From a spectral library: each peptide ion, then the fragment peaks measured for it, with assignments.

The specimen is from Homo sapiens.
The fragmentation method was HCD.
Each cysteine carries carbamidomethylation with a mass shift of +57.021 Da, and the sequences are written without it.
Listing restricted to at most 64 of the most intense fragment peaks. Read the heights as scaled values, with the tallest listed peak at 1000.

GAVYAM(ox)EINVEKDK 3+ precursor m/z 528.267
120.082,650|129.067,326 [b2]|129.103,456 [y1-H2O]|130.087,181 [y1-NH3]|136.076,918 [imm. Y]|138.056,189|143.119,144|147.114,341 [y1]|
173.129,168|175.120,153|183.113,341|199.182,532|207.114,289 [YA-CO internal]|215.140,150|219.081,228 [AM(ox) internal]|227.177,222|
228.136,581 [b3]|235.109,335 [YA internal]|235.145,542 [VY-CO internal]|262.141,297 [y2]|263.141,283 [VY internal]|275.173,139|284.126,136|302.100,180|
348.124,235 [AM(ox)E internal]|348.670,162|359.157,178|382.144,140 [YAM(ox) internal]|390.236,306 [y3]|396.704,168|412.231,186|432.225,148|
454.230,202|472.243,136 [VEKD internal]|501.266,145 [y4-H2O]|511.188,191 [YAM(ox)E internal]|519.281,403 [y4]|561.283,654 [y9 2+]|564.804,417 [y10-CH4SO 2+]|567.314,142|
568.319,154|595.317,178|596.802,833 [y10 2+]|618.350,260 [y5]|632.302,234|636.315,219|646.332,457 [y11-CH4SO 2+]|678.332,1000 [y11 2+]|
695.872,170 [y12-CH4SO 2+]|727.867,245 [y12 2+]|732.394,721 [y6]|764.382,340|794.420,208|832.398,512|833.390,257 [b8-H2O]|845.480,360 [y7]|
851.439,290|863.442,304|867.445,398|868.437,265|957.501,208 [y8-NH3]|974.521,573 [y8]|1057.558,149 [y9-CH4SO]|1121.549,211 [y9]
Chance of being right: 99%

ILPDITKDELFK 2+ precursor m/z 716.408
116.481,45|118.288,43|120.081,114 [imm. F]|124.779,41|129.102,279 [y1-H2O]|130.086,134 [y1-NH3]|136.076,116|140.292,42|
143.498,40|147.113,276 [y1]|159.053,50|185.093,76 [PD-CO internal]|199.181,1000 [a2]|213.087,380 [PD internal]|227.158,63|227.175,667 [b2]|
272.169,68|294.182,137 [y2]|294.951,70|326.171,114 [LPD internal]|439.261,80 [b4]|536.314,261 [y4]|603.326,319 [y10 2+]|651.343,125 [y5]|
754.409,81|880.479,275 [y7]|993.552,123 [y8]|997.336,88|1043.449,98|1059.534,155|1108.587,123 [y9]|1150.168,94|
1205.642,906 [y10]|1270.324,94
Chance of being right: 99%

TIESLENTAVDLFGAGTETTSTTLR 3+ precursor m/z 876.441
106.317,85|107.019,78|113.081,92|118.734,79|118.881,80|120.081,642 [imm. F]|152.691,81|166.649,134|
175.119,133 [y1]|187.144,780 [a2]|215.139,470 [b2]|244.698,78|254.189,79|266.104,81|303.029,98|303.169,79|
319.069,78|326.433,81|343.999,90|344.181,183 [b3]|363.789,87|372.176,248|435.188,91|490.300,139 [y4]|
526.288,100 [b5-H2O]|527.506,77|542.280,143|552.790,82|577.328,204 [y5]|633.823,141|678.379,225 [y6]|737.296,84|
779.426,317 [y7]|803.693,80|838.465,98|888.433,144 [b8]|908.468,379 [y8]|959.477,116 [b9]|1009.523,257 [y9]|1048.531,283 [y10-H2O]|
1066.538,1000 [y10]|1113.517,86|1137.578,158 [y11]|1158.584,143|1173.565,383 [b11]|1176.584,300 [y12-H2O]|1194.017,82|1194.597,784 [y12]|
1202.568,209|1266.633,173|1288.999,95|1324.651,103 [y13-NH3]|1341.661,327 [y13]|1569.796,109 [y15]|1577.534,82|1587.473,95|
1619.878,99|1666.807,83|1701.454,80|1758.361,96|1782.389,90|1811.043,88|1882.142,79|1901.089,140
Chance of being right: 99%

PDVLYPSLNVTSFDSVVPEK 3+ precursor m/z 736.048
120.081,87 [imm. F]|129.931,27|132.805,30|137.120,32|145.356,33|147.113,74 [y1]|173.643,35|176.109,36|
185.092,56 [a2]|213.087,123 [b2]|227.102,227 [PE internal]|247.391,38|284.161,57 [a3]|312.155,293 [b3]|373.209,1000 [y3]|412.218,208 [PSLN internal]|
425.239,260 [b4]|472.276,194 [y4]|475.791,60|497.951,52|511.287,176 [PSLNV internal]|560.304,190 [a5]|588.303,299 [b5]|773.404,103 [y7]|
868.466,60|985.381,66|1007.505,202 [y9]|1108.559,364 [y10]|2230.359,77
Chance of being right: 99%

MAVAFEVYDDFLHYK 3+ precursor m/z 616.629
129.102,125 [y1-H2O]|130.068,372|136.076,906 [imm. Y]|143.118,435|147.113,132 [y1]|159.091,123|171.075,102|171.112,304|
175.089,1000 [a2]|175.118,108|191.118,488|201.123,479|203.084,925 [b2]|215.139,191|219.113,422|227.178,91|
229.117,127|233.164,108|235.107,365|235.143,91|242.148,156 [AVA internal]|243.470,265|245.129,80|249.124,291|
255.147,110|258.004,79|263.103,169|277.119,574|301.130,156|310.177,154 [y2]|333.656,91|340.187,79|
347.237,155|348.154,188 [AFE internal]|376.186,103 [FEV internal]|405.178,85|442.746,90|447.234,675 [y3]|485.270,330|508.270,127|
532.288,469|555.820,94|560.319,147 [y4]|577.703,78|600.788,86|605.068,99|649.294,103 [b6]|703.410,118|
707.387,141 [y5]|733.215,139|780.413,96|787.470,119|791.334,179|819.375,96|822.408,289 [y6]|828.455,86|
890.705,86|937.441,401 [y7]|1100.504,829 [y8]|1101.715,89|1199.576,329 [y9]|1329.613,132|1366.339,99|1704.303,106
Chance of being right: 99%

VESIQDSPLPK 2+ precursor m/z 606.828
129.102,49 [y1-H2O]|130.087,26 [y1-NH3]|131.118,141|147.113,116 [y1]|155.117,27|171.149,30|173.128,279|183.113,29|
199.071,51|201.123,890 [a2]|225.123,94|226.155,114 [y2-H2O]|229.096,32|229.118,692 [b2]|242.150,295 [IQ internal]|244.093,49 [QD internal]|
244.166,683 [y2]|298.140,313 [b3-H2O]|299.139,42|312.153,45|313.187,169|316.150,262 [b3]|329.183,32 [SIQ internal]|383.227,33|
383.707,42 [y7-H2O 2+]|384.227,79|393.215,27|411.225,86 [b4-H2O]|418.261,27|454.303,249 [y4]|486.795,47|492.767,27 [y9 2+]|
523.254,33|541.260,46|541.332,328 [y5]|541.821,31|546.325,42|550.824,38|557.295,35 [b5]|598.337,27|
643.137,25|646.385,112|656.361,363 [y6]|674.382,108|709.683,27|717.430,200|766.409,36 [y7-H2O]|767.392,278 [y7-NH3]|
784.417,620 [y7]|787.460,37|810.360,40|830.501,182|844.484,47|859.899,37|874.507,54|897.502,148 [y8]|
901.547,251|967.517,31 [y9-NH3]|972.583,619|984.534,1000 [y9]|985.353,45|1101.632,25|1113.582,122 [y10]|1142.090,27
Chance of being right: 99%